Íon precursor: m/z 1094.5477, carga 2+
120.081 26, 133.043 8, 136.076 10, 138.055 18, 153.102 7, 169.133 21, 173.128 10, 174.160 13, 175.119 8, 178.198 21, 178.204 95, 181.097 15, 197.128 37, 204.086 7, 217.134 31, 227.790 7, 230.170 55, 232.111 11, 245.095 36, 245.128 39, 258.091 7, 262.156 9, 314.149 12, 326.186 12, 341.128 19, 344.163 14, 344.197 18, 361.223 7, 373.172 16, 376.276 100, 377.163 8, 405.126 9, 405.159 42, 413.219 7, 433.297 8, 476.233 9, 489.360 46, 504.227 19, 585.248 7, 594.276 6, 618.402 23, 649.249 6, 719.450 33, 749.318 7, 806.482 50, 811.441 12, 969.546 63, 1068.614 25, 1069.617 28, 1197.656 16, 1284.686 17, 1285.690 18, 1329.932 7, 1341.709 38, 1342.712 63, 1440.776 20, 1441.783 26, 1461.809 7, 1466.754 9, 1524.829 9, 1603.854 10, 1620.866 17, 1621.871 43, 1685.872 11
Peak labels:
ion	m/z
imm(F)	120.081
imm(C(cam))	133.043
imm(Y)	136.076
a2	169.133
b2	197.128
int PF-CO	217.134
tag ion	230.170
int PM(+15.99)	245.095
int PF	245.128
int C(+57.02)P	258.091
b3-H2O	326.186
int PM(+15.99)V	344.163
b3	344.197
int VGSE	373.172
y1	376.276
int C(+57.02)PM(+15.99)	405.126
int PFC(+57.02)	405.159
a4	476.233
y2	489.360
b4	504.227
y3	618.402
int PFC(+57.02)PM(+15.99)	649.249
y4	719.450
y5	806.482
y6	969.546
y7	1068.614
y7 iso1	1069.617
y8	1197.656
y9	1284.686
y9 iso1	1285.690
y10	1341.709
y11	1440.776
y11 iso1	1441.783
y13-CH4SO	1620.866
Top hit: VPFC(+57.02)PM(+15.99)VGSEVYSTEIK(+229.16) - highly likely
Modifications: carbamidomethylation on C4, oxidation on M6 and a TMT 6/10/11-plex tag on K17; Theoretical neutral mass: 2187.0795 Da; Matched intensity: 66%; Bonds covered: 14 of 16; Protein match: RuvB-like 1 (Ruvbl1, P60122); Location: 91-107; Protein's organism: Mus musculus

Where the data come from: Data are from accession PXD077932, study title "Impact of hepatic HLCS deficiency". The sample is from Mus musculus. Experimental condition: run type: fraction series; material: liver; genotype: Hlcs floxed; time: 24 h fasted; tmt mix: eGFP-injected control and iCre-injected Hlcs liver knockout; fraction: 15. The sample was digested using trypsin. Spectra were acquired by HCD fragmentation; the instrument was Orbitrap Fusion Lumos.